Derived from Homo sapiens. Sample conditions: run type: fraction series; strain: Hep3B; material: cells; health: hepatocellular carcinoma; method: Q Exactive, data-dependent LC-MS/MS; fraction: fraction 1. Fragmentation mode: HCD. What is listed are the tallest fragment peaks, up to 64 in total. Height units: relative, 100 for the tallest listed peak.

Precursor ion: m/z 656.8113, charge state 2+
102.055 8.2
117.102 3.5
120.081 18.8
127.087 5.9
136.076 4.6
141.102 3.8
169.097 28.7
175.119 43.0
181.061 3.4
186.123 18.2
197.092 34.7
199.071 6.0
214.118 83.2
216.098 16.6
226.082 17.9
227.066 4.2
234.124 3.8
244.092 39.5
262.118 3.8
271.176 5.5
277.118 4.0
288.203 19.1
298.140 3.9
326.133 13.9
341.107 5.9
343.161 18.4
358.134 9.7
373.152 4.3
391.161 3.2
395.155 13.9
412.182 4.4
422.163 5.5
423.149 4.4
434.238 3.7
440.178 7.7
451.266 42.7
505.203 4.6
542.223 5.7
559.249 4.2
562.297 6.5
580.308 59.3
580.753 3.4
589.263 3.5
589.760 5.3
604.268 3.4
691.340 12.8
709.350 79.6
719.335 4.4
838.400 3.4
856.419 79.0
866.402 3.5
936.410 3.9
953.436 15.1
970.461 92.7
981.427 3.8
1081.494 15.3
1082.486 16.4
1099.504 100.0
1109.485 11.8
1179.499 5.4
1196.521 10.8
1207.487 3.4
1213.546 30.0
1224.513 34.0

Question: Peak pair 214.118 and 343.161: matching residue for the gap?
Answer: Gap: 129.043 | Match: glutamate (E) | Residue mass: 129.043

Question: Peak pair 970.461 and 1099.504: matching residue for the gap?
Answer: The step is 129.043; glutamate (E) has residue mass 129.043 and matches it.

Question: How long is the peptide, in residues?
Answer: 10 residues in total.

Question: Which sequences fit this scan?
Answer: {"VNENFEEYLR": "confident"}

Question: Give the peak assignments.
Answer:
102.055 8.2 E immonium
117.102 3.5 none
120.081 18.8 F immonium
127.087 5.9 none
136.076 4.6 Y immonium
141.102 3.8 none
169.097 28.7 none
175.119 43.0 y1
181.061 3.4 none
186.123 18.2 a2
197.092 34.7 b2-17
199.071 6.0 none
214.118 83.2 b2
216.098 16.6 int(NE-28)
226.082 17.9 int(NE-18)
227.066 4.2 none
234.124 3.8 int(NF-28)
244.092 39.5 int(NE)
262.118 3.8 int(NF)
271.176 5.5 y2-17
277.118 4.0 int(FE)
288.203 19.1 y2
298.140 3.9 none
326.133 13.9 b3-17
341.107 5.9 none
343.161 18.4 b3
358.134 9.7 int(NEN)
373.152 4.3 int(ENF-18)
391.161 3.2 int(ENF)
395.155 13.9 none
412.182 4.4 none
422.163 5.5 none
423.149 4.4 none
434.238 3.7 y3-17
440.178 7.7 b4-17
451.266 42.7 y3
505.203 4.6 int(NENF)
542.223 5.7 none
559.249 4.2 none
562.297 6.5 y4-18
580.308 59.3 y4
580.753 3.4 none
589.263 3.5 none
589.760 5.3 none
604.268 3.4 b5
691.340 12.8 y5-18
709.350 79.6 y5
719.335 4.4 none
838.400 3.4 y6-18
856.419 79.0 y6
866.402 3.5 none
936.410 3.9 none
953.436 15.1 y7-17
970.461 92.7 y7
981.427 3.8 none
1081.494 15.3 y8-18
1082.486 16.4 y8-17
1099.504 100.0 y8
1109.485 11.8 none
1179.499 5.4 none
1196.521 10.8 y9-17
1207.487 3.4 none
1213.546 30.0 y9
1224.513 34.0 none

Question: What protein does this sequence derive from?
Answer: Retinol-binding protein 1 (RBP1, P09455), residues 13 to 22.

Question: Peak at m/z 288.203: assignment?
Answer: You are looking at y2 at m/z 288.203, which corresponds to the last 2 residues (LR), charge 1+.

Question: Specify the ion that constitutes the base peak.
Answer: The ion observed at m/z 1099.504 is y8. It represents the last 8 residues (ENFEEYLR), charge 1+.

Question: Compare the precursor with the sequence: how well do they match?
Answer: Taking 656.8120 as the calculated m/z, the error equals -1.1 ppm.